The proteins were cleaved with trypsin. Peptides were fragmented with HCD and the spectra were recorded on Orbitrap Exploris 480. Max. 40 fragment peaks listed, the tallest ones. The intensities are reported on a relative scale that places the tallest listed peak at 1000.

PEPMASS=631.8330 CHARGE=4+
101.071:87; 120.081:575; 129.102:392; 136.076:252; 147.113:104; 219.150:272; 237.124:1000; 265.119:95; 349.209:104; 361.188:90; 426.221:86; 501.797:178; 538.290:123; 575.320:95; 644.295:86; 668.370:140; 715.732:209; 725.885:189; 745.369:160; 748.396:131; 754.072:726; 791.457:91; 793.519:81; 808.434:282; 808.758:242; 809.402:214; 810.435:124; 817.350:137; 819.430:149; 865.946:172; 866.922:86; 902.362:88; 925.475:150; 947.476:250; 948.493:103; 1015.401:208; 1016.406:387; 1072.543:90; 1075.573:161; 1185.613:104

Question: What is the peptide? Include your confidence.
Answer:
  TYDNRPTLLDFIKQNENLTTK (confidence 99%)

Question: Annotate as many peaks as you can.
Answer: {"y1": 147.11, "y3": 349.21, "y7": 819.43, "y8": 947.48, "y9": 1075.57, "y9^2+": 538.29, "y11^2+": 668.37, "y12^2+": 725.89, "y18^3+": 715.73, "y19^3+": 754.07, "y20^3+": 808.43, "b2": 265.12, "y1-H2O": 129.10, "a2": 237.12, "imm. Q": 101.07, "imm. F": 120.08, "imm. Y": 136.08}

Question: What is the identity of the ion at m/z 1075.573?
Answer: m/z 1075.573 corresponds to y9, i.e. the last 9 residues (KQNENLTTK), charge 1+.

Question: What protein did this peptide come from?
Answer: Transcriptional regulator, AraC family (Celly_0454, F0R9G7, Cellulophaga lytica), residues 133 to 153.

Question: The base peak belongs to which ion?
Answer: The annotation at m/z 237.124 is a2, which stands for the first 2 residues (TY), charge 1+, minus CO.